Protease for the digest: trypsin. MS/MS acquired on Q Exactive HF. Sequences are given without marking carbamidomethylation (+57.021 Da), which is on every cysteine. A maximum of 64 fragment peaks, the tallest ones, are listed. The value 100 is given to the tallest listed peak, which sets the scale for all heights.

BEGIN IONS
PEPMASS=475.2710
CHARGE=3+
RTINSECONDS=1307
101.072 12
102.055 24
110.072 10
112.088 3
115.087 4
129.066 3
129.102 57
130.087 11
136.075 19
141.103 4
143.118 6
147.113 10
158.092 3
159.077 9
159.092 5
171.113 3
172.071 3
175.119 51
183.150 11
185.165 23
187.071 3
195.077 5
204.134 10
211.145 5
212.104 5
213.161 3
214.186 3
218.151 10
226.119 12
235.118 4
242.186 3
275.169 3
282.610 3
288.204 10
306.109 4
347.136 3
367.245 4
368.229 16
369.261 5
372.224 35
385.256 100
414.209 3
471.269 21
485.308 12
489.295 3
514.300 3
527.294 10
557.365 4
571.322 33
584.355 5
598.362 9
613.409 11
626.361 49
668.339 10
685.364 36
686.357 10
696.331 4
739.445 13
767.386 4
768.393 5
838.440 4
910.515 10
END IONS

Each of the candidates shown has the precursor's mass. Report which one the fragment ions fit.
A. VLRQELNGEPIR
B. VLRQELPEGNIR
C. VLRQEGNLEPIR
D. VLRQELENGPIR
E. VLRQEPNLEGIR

(A)
b and y ions with a match: 11 for A, 7 for B, 8 for C, 8 for D and 5 for E.

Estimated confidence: almost certain
Annotation:
immonium Q	101.072
immonium E	102.055
immonium R-NH3	112.088
y1-NH3	158.092
internal GE-CO	159.077
internal NG	172.071
y1	175.119
internal PI-CO	183.150
a2	185.165
internal GE	187.071
internal PI	211.145
b2	213.161
y2	288.204
y3-H2O	367.245
y3-NH3	368.229
b3	369.261
y3	385.256
internal RQE	414.209
y4	514.300
internal LRQE	527.294
y5	571.322
b5	626.361
y6-NH3	668.339
y6	685.364
b6	739.445
b8	910.515